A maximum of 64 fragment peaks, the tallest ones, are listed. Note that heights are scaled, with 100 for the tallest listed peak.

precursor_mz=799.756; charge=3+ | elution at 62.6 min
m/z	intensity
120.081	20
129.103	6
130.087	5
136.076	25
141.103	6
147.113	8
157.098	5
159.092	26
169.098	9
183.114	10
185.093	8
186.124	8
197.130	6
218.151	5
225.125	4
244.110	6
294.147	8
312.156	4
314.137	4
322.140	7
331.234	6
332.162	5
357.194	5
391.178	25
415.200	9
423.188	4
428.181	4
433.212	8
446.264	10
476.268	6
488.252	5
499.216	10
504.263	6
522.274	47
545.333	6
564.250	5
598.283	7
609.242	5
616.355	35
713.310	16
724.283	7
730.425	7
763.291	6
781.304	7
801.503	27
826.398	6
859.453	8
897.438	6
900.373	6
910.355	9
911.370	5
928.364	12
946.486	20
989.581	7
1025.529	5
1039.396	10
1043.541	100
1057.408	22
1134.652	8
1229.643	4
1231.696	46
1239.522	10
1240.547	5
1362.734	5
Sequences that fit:
1) FGWIVPAYTMPPNAQHVTVLR, probable, 90%
Modifications: none
Molecular formula: C113H169N29O27S
Matched intensity: 31%
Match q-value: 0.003
Measured neutral mass: 2396.246 Da
Order not fixed by the main ion series: F1-W3, V5-T9, P12-R21
Explained peaks: 120.081 -> Imm-F, 136.076 -> Imm-Y, 159.092 -> Imm-W, 332.162 -> internal PAY, 357.194 -> internal GWI, 391.178 -> b3, 433.212 -> internal PAYT, 476.268 -> a4, 504.263 -> b4, 564.250 -> internal PAYTM, 616.355 -> y11^2, 897.438 -> b16-NH3^2, 1134.652 -> y10, 1231.696 -> y11, 1362.734 -> y12

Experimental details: The protease used was trypsin. Spectra were acquired by HCD fragmentation.